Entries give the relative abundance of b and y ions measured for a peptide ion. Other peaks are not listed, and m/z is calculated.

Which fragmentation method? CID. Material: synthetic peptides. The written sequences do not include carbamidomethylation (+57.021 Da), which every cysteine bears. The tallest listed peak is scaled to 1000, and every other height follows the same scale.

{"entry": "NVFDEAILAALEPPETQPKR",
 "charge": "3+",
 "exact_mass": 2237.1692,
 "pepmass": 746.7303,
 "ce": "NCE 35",
 "mzs": [214.12, 303.21, 315.19, 361.19, 379.71, 400.27, 428.24, 476.21, 476.76, 528.33, 541.29, 597.83, 605.26, 629.37, 633.35, 676.29, 725.41, 758.42, 781.95, 789.38, 817.47, 855.47, 881.99, 902.46, 952.52, 973.50, 1032.54, 1044.54, 1081.56, 1157.62, 1194.65, 1265.68, 1286.66, 1336.72, 1383.72],
 "intensities": [159, 19, 34, 281, 2, 46, 47, 57, 953, 39, 237, 187, 115, 80, 365, 283, 1000, 29, 586, 162, 581, 75, 626, 117, 473, 158, 10, 134, 80, 87, 6, 32, 113, 4, 4],
 "ion": ["b2", "y2", "y5^2+", "b3", "y6^2+", "y3", "y7^2+", "b4", "y8^2+", "y4", "y9^2+", "y10^2+", "b5", "y5", "y11^2+", "b6", "y13^2+", "y6", "y14^2+", "b7", "y15^2+", "y7", "y16^2+", "b8", "y8", "b9", "b19^2+", "b10", "y9", "b11", "y10", "y11", "b12", "y12", "b13"]}

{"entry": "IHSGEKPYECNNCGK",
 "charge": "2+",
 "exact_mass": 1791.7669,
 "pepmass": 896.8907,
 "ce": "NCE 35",
 "mzs": [251.15, 338.18, 364.16, 375.20, 395.20, 441.17, 456.73, 478.21, 521.25, 524.25, 571.22, 592.25, 601.27, 635.27, 652.34, 658.29, 715.31, 728.30, 749.39, 752.28, 771.82, 795.33, 823.84, 840.35, 881.32, 912.46, 1041.50, 1044.39, 1141.44, 1201.53, 1269.54, 1315.57, 1398.58, 1429.62, 1455.60, 1542.63, 1589.65, 1646.67, 1679.69],
 "intensities": [27, 47, 31, 1, 10, 1, 1, 44, 13, 179, 4, 49, 1, 31, 215, 2, 16, 17, 15, 188, 448, 69, 76, 267, 101, 40, 135, 33, 1000, 42, 168, 52, 20, 44, 129, 211, 9, 4, 1],
 "ion": ["b2", "b3", "y3", "b7^2+", "b4", "y7^2+", "b8^2+", "y4", "b9^2+", "b5", "y9^2+", "y5", "b10^2+", "y10^2+", "b6", "b11^2+", "b12^2+", "y12^2+", "b7", "y6", "y13^2+", "b13^2+", "b14^2+", "y14^2+", "y7", "b8", "b9", "y8", "y9", "b10", "y10", "b11", "y11", "b12", "y12", "y13", "b13", "b14", "y14"]}

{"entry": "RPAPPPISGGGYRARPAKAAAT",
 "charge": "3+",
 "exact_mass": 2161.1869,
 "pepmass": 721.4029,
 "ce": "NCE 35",
 "mzs": [231.14, 254.16, 260.16, 262.14, 308.68, 315.18, 325.20, 333.18, 365.22, 393.24, 422.25, 437.25, 461.27, 465.76, 494.27, 506.80, 519.30, 532.31, 588.34, 616.85, 629.36, 645.36, 653.85, 673.87, 689.37, 717.38, 729.44, 767.42, 773.93, 785.46, 816.47, 822.45, 851.47, 856.50, 870.98, 873.49, 915.52, 919.51, 930.52, 951.03, 955.02, 986.55, 987.54, 1003.55, 1012.60, 1150.60, 1175.66, 1232.69, 1289.71, 1346.73, 1377.74, 1433.76, 1740.95, 1838.00],
 "intensities": [2, 17, 15, 2, 17, 7, 36, 1, 3, 1, 22, 8, 8, 7, 8, 8, 9, 5, 11, 47, 55, 39, 57, 49, 136, 3, 28, 76, 9, 12, 26, 59, 122, 50, 77, 24, 16, 334, 28, 13, 124, 8, 25, 1000, 11, 11, 4, 1, 2, 1, 3, 3, 1, 1],
 "ion": ["y5^2+", "b2", "b5^2+", "y3", "b6^2+", "y7^2+", "b3", "y4", "b7^2+", "y8^2+", "b4", "b9^2+", "y5", "b10^2+", "b11^2+", "y10^2+", "b5", "y6", "y11^2+", "y12^2+", "y7", "y13^2+", "b13^2+", "y14^2+", "b14^2+", "y15^2+", "b7", "b15^2+", "y16^2+", "y8", "b8", "y17^2+", "b17^2+", "y9", "y18^2+", "b9", "b18^2+", "y19^2+", "b10", "b19^2+", "y20^2+", "b20^2+", "b11", "y21^2+", "y10", "b12", "y11", "y12", "y13", "y14", "b14", "y15", "y18", "y19"]}

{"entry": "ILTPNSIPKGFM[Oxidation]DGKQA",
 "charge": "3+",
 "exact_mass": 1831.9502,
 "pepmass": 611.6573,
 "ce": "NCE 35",
 "mzs": [202.12, 218.11, 227.18, 328.22, 333.15, 346.21, 403.23, 425.28, 435.19, 499.24, 511.31, 518.26, 539.32, 547.77, 584.84, 604.31, 626.35, 647.83, 658.36, 665.29, 704.85, 715.87, 739.43, 744.38, 753.37, 803.90, 808.43, 812.36, 836.49, 860.44, 869.38, 872.46, 964.58, 997.48, 1021.60, 1094.53, 1168.67, 1207.61, 1294.65, 1315.71],
 "intensities": [2, 8, 84, 100, 2, 1, 18, 6, 8, 14, 18, 17, 22, 131, 90, 6, 7, 33, 5, 10, 113, 9, 14, 31, 851, 1000, 31, 5, 9, 71, 8, 13, 2, 3, 2, 14, 1, 1, 1, 1],
 "ion": ["y4^2+", "y2", "b2", "b3", "y6^2+", "y3", "y4", "b4", "y8^2+", "y9^2+", "b10^2+", "y5", "b5", "y10^2+", "b11^2+", "y11^2+", "b6", "y12^2+", "b12^2+", "y6", "y13^2+", "b13^2+", "b7", "b14^2+", "y14^2+", "y15^2+", "b15^2+", "y7", "b8", "y16^2+", "y8", "b16^2+", "b9", "y9", "b10", "y10", "b11", "y11", "y12", "b12"]}

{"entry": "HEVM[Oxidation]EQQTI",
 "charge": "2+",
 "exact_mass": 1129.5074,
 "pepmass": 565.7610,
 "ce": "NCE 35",
 "mzs": [233.15, 257.11, 267.11, 361.21, 366.18, 385.66, 449.69, 489.27, 500.21, 513.21, 618.31, 642.26, 765.34, 770.31, 864.41, 898.37, 993.46, 999.42],
 "intensities": [99, 1, 2, 50, 21, 9, 40, 31, 1000, 37, 21, 39, 27, 96, 2, 209, 1, 35],
 "ion": ["y2", "b4^2+", "b2", "y3", "b3", "b6^2+", "b7^2+", "y4", "b8^2+", "b4", "y5", "b5", "y6", "b6", "y7", "b7", "y8", "b8"]}

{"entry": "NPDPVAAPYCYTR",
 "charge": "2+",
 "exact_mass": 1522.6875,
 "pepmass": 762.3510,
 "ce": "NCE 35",
 "mzs": [276.17, 327.13, 424.18, 430.19, 439.23, 465.71, 501.23, 523.25, 550.76, 594.29, 599.26, 599.29, 656.80, 665.33, 705.33, 859.38, 925.44, 930.41, 1001.45, 1085.47, 1100.52, 1197.57, 1248.54, 1312.60, 1349.58, 1409.65],
 "intensities": [14, 70, 25, 19, 13, 5, 6, 104, 15, 170, 368, 368, 176, 288, 278, 1000, 14, 618, 470, 8, 82, 985, 10, 62, 21, 1],
 "ion": ["y2", "b3", "b4", "y6^2+", "y3", "y7^2+", "y8^2+", "b5", "y9^2+", "b6", "y4", "y10^2+", "y11^2+", "b7", "y12^2+", "y6", "b9", "y7", "y8", "b10", "y9", "y10", "b11", "y11", "b12", "y12"]}

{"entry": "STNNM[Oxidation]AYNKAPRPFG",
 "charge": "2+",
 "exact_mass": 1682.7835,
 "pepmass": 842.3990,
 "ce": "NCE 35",
 "mzs": [303.13, 320.16, 417.17, 476.26, 520.73, 525.28, 556.25, 564.21, 573.31, 634.32, 635.25, 644.35, 682.82, 691.34, 731.35, 748.36, 772.45, 798.31, 804.88, 886.49, 912.35, 1040.45, 1049.55, 1111.48, 1120.59, 1208.54, 1267.63, 1364.64, 1381.67, 1461.69, 1495.71, 1596.76],
 "intensities": [2, 37, 25, 48, 7, 18, 24, 37, 1000, 77, 55, 761, 199, 91, 34, 147, 177, 212, 69, 231, 44, 90, 199, 324, 161, 3, 27, 54, 23, 6, 7, 2],
 "ion": ["b3", "y3", "b4", "y4", "b9^2+", "y9^2+", "b10^2+", "b5", "y5", "y11^2+", "b6", "y6", "b12^2+", "y12^2+", "b13^2+", "y13^2+", "y7", "b7", "b14^2+", "y8", "b8", "b9", "y9", "b10", "y10", "b11", "y11", "b12", "y12", "b13", "y13", "y14"]}

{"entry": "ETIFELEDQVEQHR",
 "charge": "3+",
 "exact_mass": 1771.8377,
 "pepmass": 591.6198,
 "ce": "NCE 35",
 "mzs": [175.12, 231.10, 285.14, 312.18, 334.68, 344.18, 398.71, 440.24, 456.22, 491.25, 520.74, 569.28, 577.28, 620.29, 641.80, 668.35, 715.34, 771.88, 796.41, 799.87, 822.40, 862.42, 911.43, 977.45, 1040.48, 1105.50],
 "intensities": [1, 6, 3, 2, 5, 8, 11, 2, 51, 6, 241, 7, 431, 2, 726, 2, 1000, 113, 3, 3, 5, 1, 1, 1, 1, 1],
 "ion": ["y1", "b2", "y4^2+", "y2", "y5^2+", "b3", "y6^2+", "y3", "y7^2+", "b4", "y8^2+", "y4", "y9^2+", "b5", "y10^2+", "y5", "y11^2+", "y12^2+", "y6", "b13^2+", "y13^2+", "b7", "y7", "b8", "y8", "b9"]}

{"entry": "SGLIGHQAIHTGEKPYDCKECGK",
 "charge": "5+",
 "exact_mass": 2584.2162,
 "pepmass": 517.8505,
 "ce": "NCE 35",
 "mzs": [145.06, 147.11, 204.13, 207.77, 258.14, 261.12, 283.16, 311.15, 338.85, 364.16, 371.23, 372.54, 382.71, 386.16, 391.17, 391.54, 428.86, 439.25, 471.88, 477.26, 493.21, 507.78, 509.61, 530.22, 558.30, 563.96, 565.31, 570.25, 578.74, 586.81, 602.30, 607.95, 621.30, 631.63, 642.79, 651.33, 655.65, 674.31, 698.35, 707.31, 715.38, 720.00, 735.82, 741.36, 764.40, 776.70, 781.33, 786.35, 814.39, 877.49, 911.42, 1010.96, 1156.48, 1249.60],
 "intensities": [1, 1, 2, 1, 225, 4, 15, 3, 6, 29, 74, 23, 69, 44, 843, 843, 23, 7, 26, 9, 40, 81, 171, 17, 22, 34, 35, 105, 503, 9, 1000, 98, 153, 70, 33, 22, 28, 94, 48, 15, 52, 38, 38, 6, 18, 4, 24, 55, 1, 19, 1, 5, 1, 1],
 "ion": ["b2", "y1", "y2", "y5^3+", "b3", "y6^3+", "b6^2+", "y5^2+", "b10^3+", "y3", "b4", "b11^3+", "b8^2+", "y9^3+", "y6^2+", "b12^3+", "y10^3+", "b9^2+", "y11^3+", "b14^3+", "y4", "b10^2+", "b15^3+", "y8^2+", "b11^2+", "b16^3+", "b6", "y14^3+", "y9^2+", "b12^2+", "b17^3+", "y15^3+", "y5", "y16^3+", "y10^2+", "b13^2+", "b18^3+", "y17^3+", "b19^3+", "y11^2+", "b14^2+", "y18^3+", "y12^2+", "b20^3+", "b8", "y20^3+", "y6", "y13^2+", "y21^3+", "b9", "y15^2+", "y17^2+", "y9", "y22^2+"]}

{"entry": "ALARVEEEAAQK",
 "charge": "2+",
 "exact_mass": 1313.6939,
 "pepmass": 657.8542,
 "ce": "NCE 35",
 "mzs": [185.13, 256.17, 275.17, 320.69, 338.17, 346.21, 385.21, 412.27, 417.25, 449.74, 452.22, 485.25, 511.34, 520.77, 530.28, 546.29, 565.79, 622.34, 640.38, 675.33, 769.42, 804.37, 898.46, 903.44, 969.50, 1040.54, 1059.54, 1130.58, 1168.60],
 "intensities": [2, 13, 100, 3, 4, 156, 28, 106, 412, 158, 29, 236, 90, 50, 34, 249, 54, 39, 523, 160, 454, 74, 784, 105, 588, 1000, 9, 21, 677],
 "ion": ["b2", "b3", "y2", "b6^2+", "y6^2+", "y3", "b7^2+", "b4", "y4", "b8^2+", "y8^2+", "b9^2+", "b5", "b10^2+", "y9^2+", "y5", "y10^2+", "y11^2+", "b6", "y6", "b7", "y7", "b8", "y8", "b9", "b10", "y9", "y10", "b11"]}